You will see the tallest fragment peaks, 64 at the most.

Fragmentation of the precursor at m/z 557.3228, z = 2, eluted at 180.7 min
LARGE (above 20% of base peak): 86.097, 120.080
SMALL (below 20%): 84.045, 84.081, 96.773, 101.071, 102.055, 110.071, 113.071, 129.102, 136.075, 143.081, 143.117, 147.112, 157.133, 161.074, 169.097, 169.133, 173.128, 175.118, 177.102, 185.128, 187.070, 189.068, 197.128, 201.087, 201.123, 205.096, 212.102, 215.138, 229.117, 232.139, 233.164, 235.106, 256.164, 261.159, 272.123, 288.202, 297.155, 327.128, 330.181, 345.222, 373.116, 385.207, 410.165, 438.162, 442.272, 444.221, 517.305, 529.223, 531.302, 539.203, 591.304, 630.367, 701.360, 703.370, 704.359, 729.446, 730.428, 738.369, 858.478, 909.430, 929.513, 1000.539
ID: IAAEVVGWLR (almost certain, 99%)
Modified residues: none
Precursor mass error: -2.9 ppm
Matched intensity: 37%
Peaks accounted for: imm L/I = 86.097, y1 = 175.118, b2 = 185.128, y5 = 630.367, y8 = 929.513, a2 = 157.133, y4 = 531.302, y7 = 858.478, imm E-H2O = 84.045, y6 = 729.446, imm E = 102.055, y2 = 288.202, b4 = 385.207, int AAE = 272.123, b3 = 256.164

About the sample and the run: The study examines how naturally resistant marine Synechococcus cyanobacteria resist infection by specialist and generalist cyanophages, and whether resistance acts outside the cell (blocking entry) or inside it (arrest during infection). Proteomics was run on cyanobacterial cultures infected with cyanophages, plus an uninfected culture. Sample details: organism: Synechococcus; treatment: cyanophage infection. The digestion used trypsin. These are HCD spectra acquired on Q Exactive.